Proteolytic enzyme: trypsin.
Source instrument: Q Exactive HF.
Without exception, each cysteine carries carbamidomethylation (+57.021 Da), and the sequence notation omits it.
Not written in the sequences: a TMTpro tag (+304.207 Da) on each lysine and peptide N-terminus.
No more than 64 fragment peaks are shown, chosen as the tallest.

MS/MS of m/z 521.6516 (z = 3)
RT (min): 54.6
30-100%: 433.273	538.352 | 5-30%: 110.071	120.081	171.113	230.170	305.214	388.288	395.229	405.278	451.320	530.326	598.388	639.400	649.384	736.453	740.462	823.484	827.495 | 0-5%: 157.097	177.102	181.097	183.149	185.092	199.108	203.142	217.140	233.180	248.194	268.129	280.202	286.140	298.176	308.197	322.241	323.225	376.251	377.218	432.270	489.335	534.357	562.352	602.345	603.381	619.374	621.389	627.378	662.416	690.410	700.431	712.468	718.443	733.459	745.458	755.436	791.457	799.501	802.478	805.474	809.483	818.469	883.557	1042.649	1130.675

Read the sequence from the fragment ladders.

The precursor's neutral mass is 1561.933 Da, given m/z 521.6516 and charge 3+.

y series, reading in from the C-terminus, initial value water plus a proton (19.018):
y1 451.320: +432.302 = K(+304.21)
y2 538.352: +87.032 = S
y3 639.400: +101.048 = T
y4 736.453: +97.053 = P
y5 823.484: +87.031 = S
y ion 1130.675: +307.191 = unidentified residues
Step from the last y ion to MH+: 432.27 = Q with the terminal +304.21

b-ion ladder, read starting at the N-terminus, from a single proton (1.007):
b1 433.273: +432.266 = Q with the terminal +304.21
b2 530.326: +97.053 = P
b3 627.378: +97.052 = P
b4 740.462: +113.084 = L/I
b5 827.495: +87.033 = S

Result: QPPISPTSK, 1561.932 Da (calculated). The mass differences alone cannot distinguish L from I.

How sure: secure, 99%
Ion assignments:
* 433.273 = b1
* 538.352 = y2
* 736.453 = y4
* 639.400 = y3
* 451.320 = y1
* 530.326 = b2
* 823.484 = y5
* 305.214 = intact tag
* 740.462 = b4
* 827.495 = b5
* 405.278 = a1
* 395.229 = PPIS internal
* 171.113 = PT-CO internal
* 157.097 = SP-CO internal
* 712.468 = a4
* 627.378 = b3
* 621.389 = y3-H2O
* 199.108 = PT internal
* 809.483 = b5-H2O
* 185.092 = SP internal
* 718.443 = y4-H2O
* 805.474 = y5-H2O
* 298.176 = PIS internal
* 308.197 = PPI internal
* 268.129 = SPT-H2O internal
* 1130.675 = y8
* 181.097 = PT-H2O internal
* 286.140 = SPT internal
* 799.501 = a5